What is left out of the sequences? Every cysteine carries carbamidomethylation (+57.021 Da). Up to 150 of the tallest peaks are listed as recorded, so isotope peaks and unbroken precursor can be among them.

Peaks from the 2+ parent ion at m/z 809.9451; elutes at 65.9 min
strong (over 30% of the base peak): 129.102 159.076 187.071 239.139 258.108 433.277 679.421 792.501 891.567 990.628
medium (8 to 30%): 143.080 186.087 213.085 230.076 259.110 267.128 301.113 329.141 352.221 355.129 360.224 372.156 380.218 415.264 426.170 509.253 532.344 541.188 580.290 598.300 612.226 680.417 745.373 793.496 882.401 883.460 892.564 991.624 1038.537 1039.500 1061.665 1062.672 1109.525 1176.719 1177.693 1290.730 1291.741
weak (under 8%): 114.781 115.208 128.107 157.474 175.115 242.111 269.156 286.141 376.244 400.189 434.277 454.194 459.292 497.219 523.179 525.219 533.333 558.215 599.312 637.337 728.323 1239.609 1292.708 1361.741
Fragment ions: y1-H2O+ 129.102; int(AA) 143.080; a2+ 159.076; int(AN) 186.087; b2+ 187.071; int(ND) 230.076; b3+ 258.108; b3+ isotope 259.110; int(DAV) 286.141; int(AND) 301.113; b4+ 329.141; y4-H2O+ 415.264; b5-NH3+ 426.170; y4+ 433.277; y4+ isotope 434.277; int(VVLF) 459.292; y5+ 532.344; b6-NH3+ 541.188; b6+ 558.215; b7-NH3+ 612.226; y6+ 679.421; b8+ 728.323; y7+ 792.501; y8+ 891.567; y8+ isotope 892.564; y9+ 990.628; y9+ isotope 991.624; y10+ 1061.665; y10+ isotope 1062.672; y11+ 1176.719; y12+ 1290.730; y12+ isotope 1291.741
Possible sequences:
  DAAANDAVVLFVGTKK, probability 0.99
Modifications: none | Elemental formula: C72H119N19O23 | Error: +1.9 ppm | Intensity explained: 67% | Bond coverage: 11 of 15 | Observed mass: 1617.876 Da | Order taken from the database: D1-A2, G13-K16

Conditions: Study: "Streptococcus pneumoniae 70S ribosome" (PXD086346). The biological source of the sample is Streptococcus pneumoniae TIGR4. The study checks for ribosomal protein bL27 and its N-terminal processing in purified 70S ribosomes of Streptococcus pneumoniae. Ribosomes from wild-type TIGR4 are compared with those from a TIGR4 mutant lacking the Prp protease, one run each. enzyme=trypsin. The mass spectrometer used for acquisition was Q Exactive HF.